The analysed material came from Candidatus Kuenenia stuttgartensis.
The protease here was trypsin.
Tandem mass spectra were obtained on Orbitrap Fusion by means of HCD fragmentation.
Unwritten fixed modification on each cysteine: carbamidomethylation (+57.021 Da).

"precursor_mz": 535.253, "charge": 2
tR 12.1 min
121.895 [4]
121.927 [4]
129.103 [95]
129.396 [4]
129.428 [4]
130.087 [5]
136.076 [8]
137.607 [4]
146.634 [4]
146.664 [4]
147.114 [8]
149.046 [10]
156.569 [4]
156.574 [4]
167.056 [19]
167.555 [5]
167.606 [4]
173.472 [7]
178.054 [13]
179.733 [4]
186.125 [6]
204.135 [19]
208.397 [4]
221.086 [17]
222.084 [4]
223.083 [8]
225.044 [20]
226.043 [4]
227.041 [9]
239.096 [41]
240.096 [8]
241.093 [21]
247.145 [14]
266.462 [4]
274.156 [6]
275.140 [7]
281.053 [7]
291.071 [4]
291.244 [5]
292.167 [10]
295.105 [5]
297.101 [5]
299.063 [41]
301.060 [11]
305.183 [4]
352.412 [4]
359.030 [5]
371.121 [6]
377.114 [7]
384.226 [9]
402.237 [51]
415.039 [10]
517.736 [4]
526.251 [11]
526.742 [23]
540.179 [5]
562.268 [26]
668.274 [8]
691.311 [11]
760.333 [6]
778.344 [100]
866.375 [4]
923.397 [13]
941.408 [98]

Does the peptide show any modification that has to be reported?
No, none to report.

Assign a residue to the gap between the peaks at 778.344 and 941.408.
For a gap of 163.064, the match is tyrosine (Y), with residue mass 163.063.

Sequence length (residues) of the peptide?
The peptide has 9 residues.

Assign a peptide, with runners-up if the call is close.
KYSECPTGK
Assignment confidence: secure
Could also be: -

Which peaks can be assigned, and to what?
y7+ at 778.344 | y8+ at 941.408 | y1-H2O+ at 129.103 | y4+ at 402.237 | y5+ at 562.268 | p-NH3++ at 526.742 | y2+ at 204.135 | b8+ at 923.397 | y6+ at 691.311 | p-H2O++ at 526.251 | b2+ at 292.167 | y4-H2O+ at 384.226 | b5+ at 668.274 | Imm-Y at 136.076 | y1+ at 147.114 | int(SEC) at 377.114 | b2-NH3+ at 275.140 | y7-H2O+ at 760.333 | b2-H2O+ at 274.156 | y2-H2O+ at 186.125 | int(YSEC) at 540.179 | y1-NH3+ at 130.087 | y3+ at 305.183 | b7+ at 866.375

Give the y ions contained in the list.
y1, y2, y3, y4, y5, y6, y7 and y8.

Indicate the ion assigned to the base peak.
m/z 778.344 is identified as y7+, representing the last 7 residues (SECPTGK), charge 1+.

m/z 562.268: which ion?
m/z 562.268 = y5+; the last 5 residues (CPTGK), charge 1+.

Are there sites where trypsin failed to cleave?
Cleavage did not occur after K1; the total is 1.